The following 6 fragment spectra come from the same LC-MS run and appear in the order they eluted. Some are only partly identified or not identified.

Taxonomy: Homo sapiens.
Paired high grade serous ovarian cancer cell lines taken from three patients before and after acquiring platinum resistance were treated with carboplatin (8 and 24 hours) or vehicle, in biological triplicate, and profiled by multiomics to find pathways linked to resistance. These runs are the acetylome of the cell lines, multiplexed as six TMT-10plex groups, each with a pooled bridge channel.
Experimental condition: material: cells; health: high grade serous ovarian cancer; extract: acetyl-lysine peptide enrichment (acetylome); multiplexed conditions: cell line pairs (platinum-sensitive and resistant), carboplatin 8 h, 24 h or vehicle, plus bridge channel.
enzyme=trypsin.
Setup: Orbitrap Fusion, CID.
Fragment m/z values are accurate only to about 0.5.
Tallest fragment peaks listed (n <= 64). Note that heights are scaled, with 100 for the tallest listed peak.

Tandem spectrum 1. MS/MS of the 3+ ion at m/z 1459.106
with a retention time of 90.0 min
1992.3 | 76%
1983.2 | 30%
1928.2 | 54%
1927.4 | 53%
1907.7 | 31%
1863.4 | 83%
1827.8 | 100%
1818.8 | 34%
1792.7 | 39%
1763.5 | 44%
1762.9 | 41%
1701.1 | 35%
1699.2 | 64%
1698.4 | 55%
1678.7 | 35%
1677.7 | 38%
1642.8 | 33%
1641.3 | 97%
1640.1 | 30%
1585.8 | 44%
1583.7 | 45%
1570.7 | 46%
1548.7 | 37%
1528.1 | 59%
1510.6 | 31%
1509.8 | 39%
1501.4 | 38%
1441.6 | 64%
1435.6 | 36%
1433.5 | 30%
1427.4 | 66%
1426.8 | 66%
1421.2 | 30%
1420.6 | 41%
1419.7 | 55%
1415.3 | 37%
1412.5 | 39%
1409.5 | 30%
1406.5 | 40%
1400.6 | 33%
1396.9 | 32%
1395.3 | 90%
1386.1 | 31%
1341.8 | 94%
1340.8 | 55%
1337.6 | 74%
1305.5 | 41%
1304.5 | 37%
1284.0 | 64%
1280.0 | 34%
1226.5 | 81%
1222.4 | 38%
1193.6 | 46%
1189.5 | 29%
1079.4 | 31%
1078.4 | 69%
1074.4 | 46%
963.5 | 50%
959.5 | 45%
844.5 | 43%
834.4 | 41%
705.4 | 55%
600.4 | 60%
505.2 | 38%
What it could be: {"[+229.1629]-DALSVVFEVMMQEAFEVPSTQLLSLYVLFHC[+57.0215]LAK[+229.1629] via the M+2 peak": "30%", "[+229.1629]-SK[+229.1629]GPAVGIDLGTTYSC[+57.0215]VGVFQHGK[+229.1629]VEIIANDQGNR": "15%", "[+229.1629]-DALSVVFEVMMQ[+0.9840]EAFEVPSTQLLSLYVLFHC[+57.0215]LAK[+229.1629] via the M+1 peak": "10%", "[+229.1629]-DALSVVFEVMMQEAFEVPSTQ[+0.9840]LLSLYVLFHC[+57.0215]LAK[+229.1629] via the M+1 peak": "10%"}
Observed mass: 4374.296 Da (M+2 peak)
Marked peaks, taking the likeliest candidate:
* 1642.8 = y26++
* 1189.5 = b9
* 1078.4 = b17++
* 1441.6 = b24++
* 1827.8 = b30++
* 1907.7 = b31++ +C[+57.0215]
* 1433.5 = b11-H2O

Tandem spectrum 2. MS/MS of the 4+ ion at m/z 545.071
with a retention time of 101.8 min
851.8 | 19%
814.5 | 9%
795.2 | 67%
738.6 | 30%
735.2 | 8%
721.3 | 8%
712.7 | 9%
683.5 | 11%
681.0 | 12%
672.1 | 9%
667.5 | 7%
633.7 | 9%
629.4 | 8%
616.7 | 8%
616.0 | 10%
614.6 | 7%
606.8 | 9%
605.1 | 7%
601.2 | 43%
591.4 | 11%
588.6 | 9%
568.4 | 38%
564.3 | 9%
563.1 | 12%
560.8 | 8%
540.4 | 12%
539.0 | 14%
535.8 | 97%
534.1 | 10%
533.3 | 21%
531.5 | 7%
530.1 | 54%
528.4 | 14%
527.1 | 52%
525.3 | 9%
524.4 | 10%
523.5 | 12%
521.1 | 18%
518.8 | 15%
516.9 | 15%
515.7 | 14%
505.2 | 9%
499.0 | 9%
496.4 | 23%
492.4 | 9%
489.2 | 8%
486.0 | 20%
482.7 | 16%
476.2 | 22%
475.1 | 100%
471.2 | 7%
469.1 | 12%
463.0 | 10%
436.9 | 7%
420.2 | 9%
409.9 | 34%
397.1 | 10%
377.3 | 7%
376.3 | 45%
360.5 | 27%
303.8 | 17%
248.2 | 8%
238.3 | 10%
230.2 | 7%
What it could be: {"[+229.1629]-GSTPYGGVK[+42.0106]LEDLIVK[+229.1629] via the M+1 peak": "99%"}
Formula: C94[13C]8H168N20[15N]2O29; Calculated monoisotopic mass: 2175.2557 Da; Protein match: Acetyl-CoA acetyltransferase, mitochondrial (ACAT1, P24752); Observed mass: 2176.255 Da (M+1 peak); Order not fixed by the main ion series: G1-P4, G6-V8, K9-E11, I14-V15
Marked peaks:
* 376.3 = y1 +K[+229.1629]
* 614.6 = y8++
* 721.3 = y11++ +GGV
* 535.8 = y12+++ +Y
* 735.2 = b5
* 681.0 = b11++
* 738.6 = b12++ +D
* 795.2 = b13++ +L
* 475.1 = y2 or b3
* 851.8 = y13++ or b14++
* 540.4 = precursor-H2O++++
* 377.3 = y1 isotope

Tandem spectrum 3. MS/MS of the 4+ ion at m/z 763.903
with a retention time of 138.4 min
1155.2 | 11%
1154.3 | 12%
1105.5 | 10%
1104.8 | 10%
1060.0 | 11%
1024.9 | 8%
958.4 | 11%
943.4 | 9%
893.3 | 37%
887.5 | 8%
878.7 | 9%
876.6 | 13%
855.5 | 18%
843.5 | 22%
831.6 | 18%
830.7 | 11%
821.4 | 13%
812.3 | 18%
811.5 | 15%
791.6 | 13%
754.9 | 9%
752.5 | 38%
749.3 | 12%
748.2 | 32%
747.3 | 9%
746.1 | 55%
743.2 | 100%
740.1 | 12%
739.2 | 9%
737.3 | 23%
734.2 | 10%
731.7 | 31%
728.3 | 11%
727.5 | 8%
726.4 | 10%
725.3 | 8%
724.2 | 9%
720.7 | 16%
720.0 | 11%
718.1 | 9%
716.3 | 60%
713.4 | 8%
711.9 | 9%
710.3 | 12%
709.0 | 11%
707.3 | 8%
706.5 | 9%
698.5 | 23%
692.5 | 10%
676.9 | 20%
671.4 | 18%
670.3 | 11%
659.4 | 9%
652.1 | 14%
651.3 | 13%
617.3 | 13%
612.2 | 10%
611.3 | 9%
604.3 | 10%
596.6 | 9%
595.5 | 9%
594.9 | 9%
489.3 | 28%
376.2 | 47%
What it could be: {"[+229.1629]-HGLEVIYM[+15.9949]IEPIDEYC[+57.0215]VQQLK[+229.1629] via the M+1 peak": "65%"}
Observed mass: 3051.583 Da (M+1 peak)
Marked peaks:
* 376.2 = y1 +K[+229.1629]
* 489.3 = y2 +L
* 617.3 = y3 +Q
* 811.5 = y11++
* 594.9 = b8++
* 651.3 = b9++ +I
* 716.3 = b10++ +E
* 1104.8 = b16++
* 1154.3 = b17++ +V
* 878.7 = b13++ or b6

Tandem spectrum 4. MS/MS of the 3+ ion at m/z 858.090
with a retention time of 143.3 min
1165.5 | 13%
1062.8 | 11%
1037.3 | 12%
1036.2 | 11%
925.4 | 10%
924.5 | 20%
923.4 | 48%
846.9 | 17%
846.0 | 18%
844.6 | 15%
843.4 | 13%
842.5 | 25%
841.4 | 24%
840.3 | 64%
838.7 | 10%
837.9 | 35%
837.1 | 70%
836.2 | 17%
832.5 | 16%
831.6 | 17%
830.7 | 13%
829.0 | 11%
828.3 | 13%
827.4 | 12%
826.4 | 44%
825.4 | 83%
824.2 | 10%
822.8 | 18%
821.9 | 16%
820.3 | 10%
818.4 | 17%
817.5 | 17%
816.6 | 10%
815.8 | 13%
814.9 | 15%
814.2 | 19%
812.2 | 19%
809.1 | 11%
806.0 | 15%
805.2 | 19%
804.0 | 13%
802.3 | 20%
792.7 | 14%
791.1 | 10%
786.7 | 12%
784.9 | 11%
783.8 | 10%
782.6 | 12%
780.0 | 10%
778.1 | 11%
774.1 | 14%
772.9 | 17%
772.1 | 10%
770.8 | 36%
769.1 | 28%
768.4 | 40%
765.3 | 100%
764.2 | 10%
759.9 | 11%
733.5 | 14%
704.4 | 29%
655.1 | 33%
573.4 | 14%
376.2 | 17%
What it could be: {"[+229.1629]-HNYEC[+57.0215]LVYVQLPFM[+15.9949]EDLR via the M+1 peak": "55%", "[+229.1629]-HNYEC[+57.0215]LVYVQ[+0.9840]LPFM[+15.9949]EDLR": "30%"}
Either deamidation, or the instrument picked a heavier isotope.
Protein match: X-ray repair cross-complementing protein 5 (XRCC5, P13010); Observed mass: 2571.248 Da (M+1 peak)
Marked peaks, taking the likeliest candidate:
* 923.4 = y7
* 820.3 = y13++
* 573.4 = b7++
* 655.1 = b8++ +Y
* 704.4 = b9++ +V
* 768.4 = b10++ +Q
* 825.4 = b11++ +L
* 924.5 = y7 isotope

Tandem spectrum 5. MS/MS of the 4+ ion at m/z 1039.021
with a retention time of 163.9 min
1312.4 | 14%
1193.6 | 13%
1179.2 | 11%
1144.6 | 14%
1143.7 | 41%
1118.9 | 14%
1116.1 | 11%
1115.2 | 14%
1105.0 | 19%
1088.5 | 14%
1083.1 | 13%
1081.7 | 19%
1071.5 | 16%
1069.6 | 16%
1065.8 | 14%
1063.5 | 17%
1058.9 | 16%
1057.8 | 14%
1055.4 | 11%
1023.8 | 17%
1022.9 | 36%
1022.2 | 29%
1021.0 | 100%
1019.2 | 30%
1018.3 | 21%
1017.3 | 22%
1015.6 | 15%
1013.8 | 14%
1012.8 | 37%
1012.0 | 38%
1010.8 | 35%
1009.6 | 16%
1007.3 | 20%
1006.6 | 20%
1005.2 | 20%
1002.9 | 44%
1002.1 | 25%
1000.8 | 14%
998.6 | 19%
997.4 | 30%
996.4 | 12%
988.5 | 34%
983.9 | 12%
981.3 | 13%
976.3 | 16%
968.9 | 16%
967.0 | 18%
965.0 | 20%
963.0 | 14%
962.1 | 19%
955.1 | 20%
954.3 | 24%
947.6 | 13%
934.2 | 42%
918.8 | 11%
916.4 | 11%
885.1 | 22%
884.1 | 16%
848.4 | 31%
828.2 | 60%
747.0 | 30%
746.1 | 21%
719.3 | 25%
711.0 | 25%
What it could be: {"[+229.1629]-ALC[+57.0215]GFTEAAAQAAYLVGVSDPN[+0.9840]SQAGQQGLVEPTQFAR": "20%", "[+229.1629]-ALC[+57.0215]GFTEAAAQAAYLVGVSDPNSQAGQQ[+0.9840]GLVEPTQFAR": "15%", "[+229.1629]-ALC[+57.0215]GFTEAAAQAAYLVGVSDPNSQ[+0.9840]AGQQGLVEPTQFAR": "15%", "[+229.1629]-ALC[+57.0215]GFTEAAAQAAYLVGVSDPNSQAGQ[+0.9840]QGLVEPTQFAR": "15%"}
These differ only in where the modification sits.
Observed mass: 4152.055 Da
Marked peaks, taking the likeliest candidate:
* 719.3 = y6
* 848.4 = y7 +E
* 947.6 = y8 +V
* 1022.9 = y19++
* 1055.4 = b19++
* 1193.6 = y23++ or a10

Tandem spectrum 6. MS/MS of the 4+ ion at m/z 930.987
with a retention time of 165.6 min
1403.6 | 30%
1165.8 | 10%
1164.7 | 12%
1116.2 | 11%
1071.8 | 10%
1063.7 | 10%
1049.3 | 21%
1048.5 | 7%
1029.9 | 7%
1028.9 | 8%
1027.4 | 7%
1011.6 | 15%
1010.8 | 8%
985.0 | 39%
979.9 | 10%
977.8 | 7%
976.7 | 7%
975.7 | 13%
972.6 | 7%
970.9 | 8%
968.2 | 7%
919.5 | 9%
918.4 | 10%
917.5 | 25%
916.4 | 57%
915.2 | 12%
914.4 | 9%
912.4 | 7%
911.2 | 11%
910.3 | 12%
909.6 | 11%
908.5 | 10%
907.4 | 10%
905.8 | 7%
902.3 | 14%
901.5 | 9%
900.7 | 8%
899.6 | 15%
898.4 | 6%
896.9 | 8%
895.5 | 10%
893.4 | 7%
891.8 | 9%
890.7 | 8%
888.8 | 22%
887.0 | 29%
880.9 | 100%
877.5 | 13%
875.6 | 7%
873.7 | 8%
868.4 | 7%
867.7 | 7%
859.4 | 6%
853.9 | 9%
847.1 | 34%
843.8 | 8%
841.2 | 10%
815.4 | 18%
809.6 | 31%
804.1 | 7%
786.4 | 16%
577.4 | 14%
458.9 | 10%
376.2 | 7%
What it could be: {"[+229.1629]-FN[+0.9840]VLHWHIVDDQSFPYQSITFPELSNK[+229.1629]": "80%"}
Observed mass: 3719.919 Da
Marked peaks:
* 376.2 = y1 +K[+229.1629]
* 577.4 = y3 +SN
* 458.9 = y6++ +PEL
* 1063.7 = y7 +F
* 804.1 = b11++
* 985.0 = b14++ +QSF
* 786.4 = b17+++ +PYQ
* 887.0 = b20+++ +SIT
* 1403.6 = b21++ +F
* 898.4 = y6-H2O
* 899.6 = y6-NH3
* 1049.3 = y16-H2O++ or b24+++
* 1164.7 = y8 or b7
* 900.7 = y6-NH3 isotope